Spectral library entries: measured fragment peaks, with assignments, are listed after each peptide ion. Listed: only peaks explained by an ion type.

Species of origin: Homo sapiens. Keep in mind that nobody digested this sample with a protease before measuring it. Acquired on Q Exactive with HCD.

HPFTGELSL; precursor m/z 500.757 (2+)
110.071	15	immonium H
120.080	38	immonium F
132.102	100	y1
201.123	42	y2-H2O
219.134	65	y2
235.119	33	b2
364.177	9	b3-H2O
651.288	24	b6-H2O
669.298	42	b6
754.383	13	a7
764.371	19	b7-H2O
782.378	28	b7
851.401	16	b8-H2O
Certainty: very high, 99%